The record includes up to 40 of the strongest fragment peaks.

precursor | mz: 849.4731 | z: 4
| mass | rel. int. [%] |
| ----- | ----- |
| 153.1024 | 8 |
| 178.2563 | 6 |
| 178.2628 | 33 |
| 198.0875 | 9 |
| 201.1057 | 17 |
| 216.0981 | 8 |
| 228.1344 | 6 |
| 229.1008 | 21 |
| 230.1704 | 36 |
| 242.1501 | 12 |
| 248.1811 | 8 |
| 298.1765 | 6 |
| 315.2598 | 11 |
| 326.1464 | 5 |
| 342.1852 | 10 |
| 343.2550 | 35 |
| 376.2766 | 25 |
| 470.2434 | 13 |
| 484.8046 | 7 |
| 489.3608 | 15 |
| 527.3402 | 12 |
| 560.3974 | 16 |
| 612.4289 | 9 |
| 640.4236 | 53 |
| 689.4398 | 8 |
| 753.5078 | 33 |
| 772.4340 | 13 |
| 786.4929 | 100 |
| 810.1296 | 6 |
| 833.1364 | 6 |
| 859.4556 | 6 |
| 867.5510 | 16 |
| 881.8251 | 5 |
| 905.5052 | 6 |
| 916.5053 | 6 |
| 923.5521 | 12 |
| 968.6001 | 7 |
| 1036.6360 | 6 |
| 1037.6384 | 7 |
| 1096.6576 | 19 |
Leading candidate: [+229.1629]-IPSLLNTQPMLQLEYTATDLHPEALK[+229.1629]
Confidence in the match: 0.99
Mods: a TMT 6/10/11-plex tag on the N-terminus and a TMT 6/10/11-plex tag on K26
Explained intensity: 81%
Assigned peaks: 198.0875 [internal NT-H2O], 201.1057 [internal PM-CO], 216.0981 [internal NT], 228.1344 [internal LN], 229.1008 [internal PM], 230.1704 [tag ion], 242.1501 [internal LQ], 298.1765 [internal PSL], 315.2598 [a1], 342.1852 [internal PML], 343.2550 [b1], 376.2766 [y1], 470.2434 [internal QPML], 489.3608 [y2], 527.3402 [b3], 560.3974 [y3], 612.4289 [a4], 640.4236 [b4], 689.4398 [y4], 753.5078 [b5], 786.4929 [y5], 867.5510 [b6], 923.5521 [y6], 968.6001 [b7], 1036.6360 [y7], 1096.6576 [b8]

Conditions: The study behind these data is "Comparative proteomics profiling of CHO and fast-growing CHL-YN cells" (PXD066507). The sample material stems from Cricetulus griseus. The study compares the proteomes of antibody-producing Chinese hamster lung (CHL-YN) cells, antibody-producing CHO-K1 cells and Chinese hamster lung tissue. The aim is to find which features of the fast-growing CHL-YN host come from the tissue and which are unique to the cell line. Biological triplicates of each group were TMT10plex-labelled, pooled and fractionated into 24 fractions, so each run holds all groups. Sample details: tmt channels: CHO-K1-IgG cells, CHL-YN-IgG cells, lung tissue (triplicates); fraction: 24. Proteins were cut into peptides with trypsin. Instrument: Orbitrap Fusion Lumos, HCD.